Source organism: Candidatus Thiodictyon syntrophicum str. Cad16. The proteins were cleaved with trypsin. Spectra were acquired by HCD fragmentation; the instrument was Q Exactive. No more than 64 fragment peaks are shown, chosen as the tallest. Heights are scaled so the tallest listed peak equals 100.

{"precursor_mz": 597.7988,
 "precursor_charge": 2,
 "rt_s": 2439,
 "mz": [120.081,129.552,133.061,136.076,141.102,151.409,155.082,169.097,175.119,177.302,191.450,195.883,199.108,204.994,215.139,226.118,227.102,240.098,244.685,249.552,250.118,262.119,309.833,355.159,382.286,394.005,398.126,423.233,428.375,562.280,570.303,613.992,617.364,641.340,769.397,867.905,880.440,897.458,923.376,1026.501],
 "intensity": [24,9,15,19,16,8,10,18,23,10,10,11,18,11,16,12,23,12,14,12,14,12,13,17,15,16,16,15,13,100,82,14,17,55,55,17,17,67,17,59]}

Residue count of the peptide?
It contains 10 residues.

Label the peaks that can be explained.
y1 +R = 175.119, y3 +FT = 423.233, y4 +F = 570.303, y5 +A = 641.340, y6 +Q = 769.397, y7 +Q = 897.458, y8 +E = 1026.501, y9(2+) +P = 562.280, b2 +AP = 169.097, a2 = 141.102, int PE-28 = 199.108, int PE = 227.102, int PEQ = 355.159, imm(F) = 120.081

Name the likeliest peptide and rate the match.
#1 APEQQAFFTR, firm